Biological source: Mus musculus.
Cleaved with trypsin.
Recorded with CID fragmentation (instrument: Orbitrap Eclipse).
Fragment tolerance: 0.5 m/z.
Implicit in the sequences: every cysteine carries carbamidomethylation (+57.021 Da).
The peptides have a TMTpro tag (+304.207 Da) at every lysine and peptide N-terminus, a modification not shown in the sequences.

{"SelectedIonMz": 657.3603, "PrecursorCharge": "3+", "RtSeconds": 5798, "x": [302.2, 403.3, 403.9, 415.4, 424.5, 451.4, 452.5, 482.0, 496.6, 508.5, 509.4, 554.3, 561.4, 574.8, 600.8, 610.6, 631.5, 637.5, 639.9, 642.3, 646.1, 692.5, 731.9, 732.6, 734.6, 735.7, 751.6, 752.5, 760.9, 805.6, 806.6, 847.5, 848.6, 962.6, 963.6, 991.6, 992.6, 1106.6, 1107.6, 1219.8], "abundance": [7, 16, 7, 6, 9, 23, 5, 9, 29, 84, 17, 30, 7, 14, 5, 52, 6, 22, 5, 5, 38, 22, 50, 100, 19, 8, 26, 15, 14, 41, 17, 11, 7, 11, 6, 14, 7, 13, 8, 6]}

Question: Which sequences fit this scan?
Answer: GQAMLWDLNEGK
Match probability: 99%

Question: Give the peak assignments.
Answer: 451.4 = y1, 452.5 = y1 isotope, 496.6 = b6++, 508.5 = y2, 509.4 = y2 isotope, 554.3 = b7++, 561.4 = b3, 610.6 = b8++, 637.5 = y3, 639.9 = y8++, 692.5 = b4, 731.9 = b10++, 734.6 = y4-NH3, 735.7 = y4-NH3 isotope, 751.6 = y4 or b11-H2O++, 805.6 = b5, 806.6 = b5 isotope, 847.5 = y5-NH3, 848.6 = y5-NH3 isotope, 962.6 = y6-NH3, 963.6 = y6-NH3 isotope, 991.6 = b6, 992.6 = b6 isotope, 1106.6 = b7, 1107.6 = b7 isotope, 1219.8 = b8

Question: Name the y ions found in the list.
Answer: y1, y2, y3 and y8.

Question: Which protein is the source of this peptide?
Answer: Small ribosomal subunit protein RACK1 (Rack1, P68040), residues 214 to 225.

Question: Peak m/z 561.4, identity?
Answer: At m/z 561.4: b3, corresponding to the first 3 residues (GQA), charge 1+.

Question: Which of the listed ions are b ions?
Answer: b3, b4, b5, b6, b7, b8 and b10.